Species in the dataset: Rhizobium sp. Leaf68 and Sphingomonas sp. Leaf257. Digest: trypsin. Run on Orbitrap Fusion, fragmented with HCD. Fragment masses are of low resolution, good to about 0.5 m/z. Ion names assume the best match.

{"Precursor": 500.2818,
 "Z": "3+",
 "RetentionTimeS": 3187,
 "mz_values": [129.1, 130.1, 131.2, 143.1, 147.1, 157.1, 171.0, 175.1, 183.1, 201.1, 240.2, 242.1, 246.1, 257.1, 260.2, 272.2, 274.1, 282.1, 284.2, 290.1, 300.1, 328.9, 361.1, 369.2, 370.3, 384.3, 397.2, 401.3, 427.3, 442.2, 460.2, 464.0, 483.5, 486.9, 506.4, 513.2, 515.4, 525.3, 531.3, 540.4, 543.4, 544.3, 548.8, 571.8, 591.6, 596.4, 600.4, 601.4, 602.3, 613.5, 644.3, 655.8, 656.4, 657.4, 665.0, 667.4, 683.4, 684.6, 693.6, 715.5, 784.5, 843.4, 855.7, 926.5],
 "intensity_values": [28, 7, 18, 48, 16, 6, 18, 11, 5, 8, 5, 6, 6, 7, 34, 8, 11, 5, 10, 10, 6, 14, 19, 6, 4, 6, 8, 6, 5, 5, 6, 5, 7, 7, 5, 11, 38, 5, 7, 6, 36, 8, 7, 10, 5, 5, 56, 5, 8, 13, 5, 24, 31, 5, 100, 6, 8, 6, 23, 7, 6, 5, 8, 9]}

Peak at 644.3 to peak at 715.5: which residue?
A gap of 71.2 fits alanine (A), residue mass 71.0.

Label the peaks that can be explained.
147.1 is y1+ +K, 260.2 is y2+ +I, 543.4 is y5+ +PAD, 656.4 is y6+ +I, 328.9 is y6++, 784.5 is y7+ +K, 926.5 is y9+ +AA, 464.0 is y9++, 513.2 is y10++ +V, 548.8 is y11++ +A, 613.5 is y12++ +E, 693.6 is y13++ +C(cam), 274.1 is b2+ +LC(cam), 644.3 is b6+, 715.5 is b7+ +A, 843.4 is b8+ +K, 129.1 is y1-H2O+, 242.1 is y2-H2O+, 525.3 is y5-H2O+, 246.1 is a2+, 544.3 is y5+ isotope, 657.4 is y6+ isotope

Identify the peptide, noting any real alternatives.
LC(cam)EAVAAKIPADIK
Posterior probability: 99%

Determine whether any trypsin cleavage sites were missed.
No cut occurred after K8, so the count is 1.